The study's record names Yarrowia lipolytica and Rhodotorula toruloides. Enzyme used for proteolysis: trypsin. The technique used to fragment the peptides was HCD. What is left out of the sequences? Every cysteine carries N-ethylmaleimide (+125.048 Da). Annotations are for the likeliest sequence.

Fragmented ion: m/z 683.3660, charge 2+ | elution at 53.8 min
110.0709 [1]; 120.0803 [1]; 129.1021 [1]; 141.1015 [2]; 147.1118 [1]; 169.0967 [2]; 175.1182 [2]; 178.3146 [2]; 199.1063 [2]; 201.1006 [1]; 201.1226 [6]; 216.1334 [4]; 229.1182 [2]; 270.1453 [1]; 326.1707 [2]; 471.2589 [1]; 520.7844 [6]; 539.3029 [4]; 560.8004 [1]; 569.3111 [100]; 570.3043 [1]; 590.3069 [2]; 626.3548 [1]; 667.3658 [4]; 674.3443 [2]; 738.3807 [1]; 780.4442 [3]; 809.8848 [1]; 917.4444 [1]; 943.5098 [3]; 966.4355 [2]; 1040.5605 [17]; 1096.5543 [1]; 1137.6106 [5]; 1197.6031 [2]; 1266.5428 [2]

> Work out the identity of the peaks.
| m/z | ion |
|---|---|
| 110.0709 | imm H |
| 175.1182 | y1 |
| 201.1226 | a2 |
| 229.1182 | b2 |
| 326.1707 | b3 |
| 471.2589 | internal LPPY |
| 520.7844 | y9++ |
| 539.3029 | y5 |
| 560.8004 | y10-NH3++ |
| 569.3111 | y10++ |
| 667.3658 | y6 |
| 780.4442 | y7 |
| 943.5098 | y8 |
| 1040.5605 | y9 |
| 1137.6106 | y10 |

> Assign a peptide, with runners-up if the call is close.
1. DLPPYIQGVAHR 0.99

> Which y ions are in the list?
y1, y5, y6, y7, y8, y9 and y10.

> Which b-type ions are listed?
b2 and b3.

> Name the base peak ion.
The peak at m/z 569.3111 is y10++: the last 10 residues (PPYIQGVAHR), charge 2+.